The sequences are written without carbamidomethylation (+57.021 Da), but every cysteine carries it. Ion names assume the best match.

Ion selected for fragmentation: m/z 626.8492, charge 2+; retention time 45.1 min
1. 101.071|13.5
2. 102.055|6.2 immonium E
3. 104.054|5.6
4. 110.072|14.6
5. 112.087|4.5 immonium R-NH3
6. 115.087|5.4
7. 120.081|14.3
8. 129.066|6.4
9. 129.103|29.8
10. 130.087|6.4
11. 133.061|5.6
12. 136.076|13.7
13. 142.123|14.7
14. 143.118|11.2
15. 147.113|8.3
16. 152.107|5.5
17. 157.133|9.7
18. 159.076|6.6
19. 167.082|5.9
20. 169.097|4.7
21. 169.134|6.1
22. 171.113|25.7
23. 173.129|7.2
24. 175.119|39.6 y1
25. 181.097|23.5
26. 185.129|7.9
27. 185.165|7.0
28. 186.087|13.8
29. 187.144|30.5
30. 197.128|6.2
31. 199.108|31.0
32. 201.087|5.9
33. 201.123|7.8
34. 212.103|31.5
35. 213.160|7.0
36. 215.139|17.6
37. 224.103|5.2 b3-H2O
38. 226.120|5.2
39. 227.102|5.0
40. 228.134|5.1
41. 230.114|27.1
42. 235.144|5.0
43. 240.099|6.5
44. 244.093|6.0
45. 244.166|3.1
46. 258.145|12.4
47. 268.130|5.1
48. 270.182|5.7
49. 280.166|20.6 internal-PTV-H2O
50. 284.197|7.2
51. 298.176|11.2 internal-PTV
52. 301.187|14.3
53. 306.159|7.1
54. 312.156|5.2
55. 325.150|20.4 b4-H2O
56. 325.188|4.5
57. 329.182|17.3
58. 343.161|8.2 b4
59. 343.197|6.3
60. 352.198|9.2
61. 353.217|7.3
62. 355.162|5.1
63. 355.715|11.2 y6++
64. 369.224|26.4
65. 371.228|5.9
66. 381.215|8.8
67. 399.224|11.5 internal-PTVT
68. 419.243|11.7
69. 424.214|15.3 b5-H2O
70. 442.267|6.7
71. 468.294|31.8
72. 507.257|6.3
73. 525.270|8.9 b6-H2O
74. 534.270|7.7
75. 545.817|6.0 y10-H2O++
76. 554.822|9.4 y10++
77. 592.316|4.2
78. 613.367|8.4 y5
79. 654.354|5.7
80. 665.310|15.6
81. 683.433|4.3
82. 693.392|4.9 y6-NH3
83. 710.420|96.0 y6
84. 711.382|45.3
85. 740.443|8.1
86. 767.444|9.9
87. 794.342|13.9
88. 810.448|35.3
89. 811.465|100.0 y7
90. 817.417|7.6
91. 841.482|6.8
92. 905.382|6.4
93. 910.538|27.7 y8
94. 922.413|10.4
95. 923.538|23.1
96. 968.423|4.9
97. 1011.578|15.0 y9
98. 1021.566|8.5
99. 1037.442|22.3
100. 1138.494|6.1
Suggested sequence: GSPTVTPPEVIR
Conf.: confident, 99%
Competing matches: none found
Mods: none
Chemical formula: C55H93N15O18
Monoisotopic mass: 1251.6823 Da
Precursor mass error: +1.2 ppm
Share of listed intensity explained: 32%
Organism: Myxococcus xanthus

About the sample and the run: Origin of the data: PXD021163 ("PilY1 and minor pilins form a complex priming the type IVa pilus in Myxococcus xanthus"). Material from Myxococcus xanthus DK 1622 was analysed. Sample details: strain: DK1622 derivative. Proteins were digested with trypsin. Data were collected on Q Exactive.